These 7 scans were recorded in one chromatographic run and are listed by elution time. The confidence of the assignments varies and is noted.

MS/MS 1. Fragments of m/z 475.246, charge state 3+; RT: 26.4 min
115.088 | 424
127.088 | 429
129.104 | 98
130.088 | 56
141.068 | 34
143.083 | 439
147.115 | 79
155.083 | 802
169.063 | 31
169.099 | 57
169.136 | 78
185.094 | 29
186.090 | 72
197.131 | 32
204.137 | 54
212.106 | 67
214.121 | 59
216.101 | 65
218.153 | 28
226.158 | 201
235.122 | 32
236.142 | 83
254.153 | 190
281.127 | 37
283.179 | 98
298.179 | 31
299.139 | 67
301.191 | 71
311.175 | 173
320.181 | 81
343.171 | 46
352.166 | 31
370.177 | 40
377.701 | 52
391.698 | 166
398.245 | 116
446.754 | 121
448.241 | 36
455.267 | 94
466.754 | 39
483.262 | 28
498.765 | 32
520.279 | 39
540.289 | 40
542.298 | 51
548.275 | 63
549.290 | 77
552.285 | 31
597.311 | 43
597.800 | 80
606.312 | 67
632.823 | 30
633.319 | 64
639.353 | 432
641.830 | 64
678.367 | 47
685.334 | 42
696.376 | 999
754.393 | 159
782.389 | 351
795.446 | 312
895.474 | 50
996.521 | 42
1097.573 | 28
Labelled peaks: none
Peptide call: not identified

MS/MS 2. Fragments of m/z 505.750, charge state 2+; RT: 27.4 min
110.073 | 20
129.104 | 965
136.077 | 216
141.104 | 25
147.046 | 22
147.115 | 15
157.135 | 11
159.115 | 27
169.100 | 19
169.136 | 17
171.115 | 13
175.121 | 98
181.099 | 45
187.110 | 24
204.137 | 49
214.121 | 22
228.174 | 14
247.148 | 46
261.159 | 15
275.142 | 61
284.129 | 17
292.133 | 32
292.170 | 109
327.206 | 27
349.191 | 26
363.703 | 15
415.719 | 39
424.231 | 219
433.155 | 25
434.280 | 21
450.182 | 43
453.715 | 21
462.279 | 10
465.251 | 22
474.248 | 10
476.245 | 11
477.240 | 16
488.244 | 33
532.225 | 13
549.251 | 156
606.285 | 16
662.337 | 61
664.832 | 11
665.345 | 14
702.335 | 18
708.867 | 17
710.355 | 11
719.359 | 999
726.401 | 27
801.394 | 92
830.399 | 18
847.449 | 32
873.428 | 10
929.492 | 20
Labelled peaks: 129.10 -> y1-18, 136.08 -> Y immonium, 147.12 -> y1, 261.16 -> y2, 292.13 -> b2, 477.24 -> y4, 606.29 -> y5, 702.34 -> y6-17, 719.36 -> y6, 830.40 -> y7-17
Peptide call: YQIESENK
Confidence: likely, 70%

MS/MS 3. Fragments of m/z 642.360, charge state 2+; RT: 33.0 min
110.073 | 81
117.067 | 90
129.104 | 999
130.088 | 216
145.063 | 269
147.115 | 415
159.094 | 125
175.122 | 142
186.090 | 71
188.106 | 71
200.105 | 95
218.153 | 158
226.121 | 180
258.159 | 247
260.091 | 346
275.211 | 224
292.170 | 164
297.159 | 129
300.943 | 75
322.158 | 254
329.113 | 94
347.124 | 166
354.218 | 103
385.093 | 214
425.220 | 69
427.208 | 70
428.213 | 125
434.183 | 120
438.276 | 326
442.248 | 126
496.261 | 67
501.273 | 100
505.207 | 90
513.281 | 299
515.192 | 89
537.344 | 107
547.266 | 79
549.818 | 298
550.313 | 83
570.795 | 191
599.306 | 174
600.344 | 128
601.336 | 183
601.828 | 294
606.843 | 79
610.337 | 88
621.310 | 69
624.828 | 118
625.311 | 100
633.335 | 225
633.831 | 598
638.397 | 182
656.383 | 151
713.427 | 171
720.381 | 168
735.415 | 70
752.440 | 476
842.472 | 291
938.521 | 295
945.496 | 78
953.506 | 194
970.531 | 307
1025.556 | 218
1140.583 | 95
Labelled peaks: 110.07 -> H immonium, 175.12 -> y1, 258.16 -> y2-64, 297.16 -> b3-17, 322.16 -> y2, 621.31 -> y5, 656.38 -> y6-64, 720.38 -> y6, 953.51 -> y8-17, 970.53 -> y8
Peptide call: KANHIVALDM(+15.99)R
Confidence: likely, 70%
Probably mixed in: SGDSWNTVYKK (2+), giving 145.06 -> b2, 147.12 -> y1, 260.09 -> b3, 275.21 -> y2, 347.12 -> b4, 438.28 -> y3, 537.34 -> y4, 638.40 -> y5, 752.44 -> y6, 938.52 -> y7, 1025.56 -> y8, 1140.58 -> y9

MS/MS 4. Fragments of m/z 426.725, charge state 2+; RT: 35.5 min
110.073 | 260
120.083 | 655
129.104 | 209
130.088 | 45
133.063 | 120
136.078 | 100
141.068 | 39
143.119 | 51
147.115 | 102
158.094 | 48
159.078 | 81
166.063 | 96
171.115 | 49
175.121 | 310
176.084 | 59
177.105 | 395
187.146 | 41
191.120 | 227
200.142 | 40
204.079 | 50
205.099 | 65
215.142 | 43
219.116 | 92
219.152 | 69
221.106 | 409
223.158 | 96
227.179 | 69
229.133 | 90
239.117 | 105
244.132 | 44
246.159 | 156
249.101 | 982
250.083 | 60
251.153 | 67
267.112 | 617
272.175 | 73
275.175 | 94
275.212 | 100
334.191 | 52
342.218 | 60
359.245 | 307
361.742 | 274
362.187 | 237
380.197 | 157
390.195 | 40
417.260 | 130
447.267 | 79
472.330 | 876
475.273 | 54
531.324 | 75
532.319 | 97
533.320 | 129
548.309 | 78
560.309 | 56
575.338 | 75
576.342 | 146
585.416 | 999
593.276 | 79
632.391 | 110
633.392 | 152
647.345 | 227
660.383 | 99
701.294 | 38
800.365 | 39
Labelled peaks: none
Peptide call: unidentified

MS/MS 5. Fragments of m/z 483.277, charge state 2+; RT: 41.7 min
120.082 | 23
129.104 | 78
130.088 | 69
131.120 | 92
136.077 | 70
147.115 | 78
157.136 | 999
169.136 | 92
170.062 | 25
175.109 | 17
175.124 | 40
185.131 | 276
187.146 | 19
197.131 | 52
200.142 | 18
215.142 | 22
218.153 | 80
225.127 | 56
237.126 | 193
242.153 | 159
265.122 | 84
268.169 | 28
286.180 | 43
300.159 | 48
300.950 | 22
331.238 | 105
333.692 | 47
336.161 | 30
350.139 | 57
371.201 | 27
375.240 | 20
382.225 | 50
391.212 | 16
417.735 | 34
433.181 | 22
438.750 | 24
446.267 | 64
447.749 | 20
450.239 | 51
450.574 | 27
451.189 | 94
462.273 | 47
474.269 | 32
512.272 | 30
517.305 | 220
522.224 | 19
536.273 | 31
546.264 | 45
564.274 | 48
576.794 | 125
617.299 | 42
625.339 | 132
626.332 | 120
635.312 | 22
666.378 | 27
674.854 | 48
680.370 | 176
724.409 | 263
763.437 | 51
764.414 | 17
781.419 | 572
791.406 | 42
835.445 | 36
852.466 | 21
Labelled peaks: 129.10 -> y1-18, 130.09 -> y1-17, 136.08 -> Y immonium, 147.12 -> y1, 157.14 -> a2, 185.13 -> b2, 187.15 -> int. IT-28, 197.13 -> int. IT-18, 200.14 -> y2-18, 215.14 -> int. IT, 218.15 -> y2, 237.13 -> int. TY-28, 265.12 -> int. TY, 268.17 -> b3-18, 286.18 -> b3, 300.16 -> int. ADL, 331.24 -> y3, 336.16 -> int. TYA, 350.14 -> int. YAD, 391.21 -> y7^2, 438.75 -> y8-18^2, 446.27 -> y4, 451.19 -> int. TYAD, 474.27 -> precursor-18^2, 517.31 -> y5, 617.30 -> b6-18, 635.31 -> b6, 680.37 -> y6, 781.42 -> y7
Peptide call: AITYADLAK
Confidence: confident, 99%
PTMs: none; Chemical formula: C44H72N10O14; Monoisotopic mass: 964.5229 Da; Matched intensity: 65%

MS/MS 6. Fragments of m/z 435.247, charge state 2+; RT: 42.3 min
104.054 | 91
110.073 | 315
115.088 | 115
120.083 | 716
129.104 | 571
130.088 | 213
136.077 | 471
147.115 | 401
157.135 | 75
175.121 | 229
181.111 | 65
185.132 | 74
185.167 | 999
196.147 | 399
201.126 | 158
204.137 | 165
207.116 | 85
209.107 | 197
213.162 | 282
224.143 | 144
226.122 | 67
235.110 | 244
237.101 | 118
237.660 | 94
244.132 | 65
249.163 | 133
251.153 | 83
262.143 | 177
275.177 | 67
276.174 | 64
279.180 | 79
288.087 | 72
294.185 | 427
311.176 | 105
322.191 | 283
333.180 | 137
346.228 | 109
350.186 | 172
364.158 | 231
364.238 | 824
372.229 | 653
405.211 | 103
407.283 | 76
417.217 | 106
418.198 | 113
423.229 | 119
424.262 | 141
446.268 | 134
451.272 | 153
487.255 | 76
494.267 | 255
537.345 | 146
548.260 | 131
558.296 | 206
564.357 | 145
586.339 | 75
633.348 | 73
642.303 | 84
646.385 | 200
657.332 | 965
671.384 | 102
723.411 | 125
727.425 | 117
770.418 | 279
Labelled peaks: 120.08 -> F immonium, 129.10 -> y1-18, 130.09 -> y1-17, 136.08 -> Y immonium, 147.12 -> y1, 185.17 -> a2, 213.16 -> b2, 276.17 -> y2-18, 294.19 -> y2, 423.23 -> y3, 494.27 -> y4, 558.30 -> b5-18, 657.33 -> y5, 770.42 -> y6
Peptide call: VLYAEFK
Confidence: confident, 98%
PTMs: none; Chemical formula: C43H64N8O11; Monoisotopic mass: 868.4695 Da; Matched intensity: 43%
Probably mixed in: IKYPMLADPAGK (3+), giving 204.14 -> y2, 275.18 -> y3, 372.23 -> y4, 487.26 -> y5, 633.35 -> b5, 671.38 -> y7

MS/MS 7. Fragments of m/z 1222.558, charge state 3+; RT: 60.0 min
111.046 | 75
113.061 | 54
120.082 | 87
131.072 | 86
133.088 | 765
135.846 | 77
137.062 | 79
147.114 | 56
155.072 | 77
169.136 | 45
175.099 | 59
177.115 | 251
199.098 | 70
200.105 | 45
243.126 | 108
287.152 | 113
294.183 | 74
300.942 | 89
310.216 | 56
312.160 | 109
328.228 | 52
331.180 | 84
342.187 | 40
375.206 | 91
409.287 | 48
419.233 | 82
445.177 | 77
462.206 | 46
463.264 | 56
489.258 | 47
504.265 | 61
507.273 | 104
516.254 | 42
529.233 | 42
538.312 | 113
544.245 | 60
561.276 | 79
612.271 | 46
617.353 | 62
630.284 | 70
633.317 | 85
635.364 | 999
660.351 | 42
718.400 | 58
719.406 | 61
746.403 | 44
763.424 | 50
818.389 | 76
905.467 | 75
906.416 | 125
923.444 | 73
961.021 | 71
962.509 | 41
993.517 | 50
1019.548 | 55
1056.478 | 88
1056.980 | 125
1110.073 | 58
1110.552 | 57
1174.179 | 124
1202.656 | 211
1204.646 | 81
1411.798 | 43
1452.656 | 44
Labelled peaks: none
Peptide call: unassigned

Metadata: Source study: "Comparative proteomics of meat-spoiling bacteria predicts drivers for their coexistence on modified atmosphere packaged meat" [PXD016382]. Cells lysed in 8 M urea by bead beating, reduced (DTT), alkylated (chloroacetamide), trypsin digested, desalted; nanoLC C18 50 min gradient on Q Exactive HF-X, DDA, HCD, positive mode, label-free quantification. Proteins were proteolysed with trypsin. Spectra from Q Exactive HF-X, fragmentation method HCD.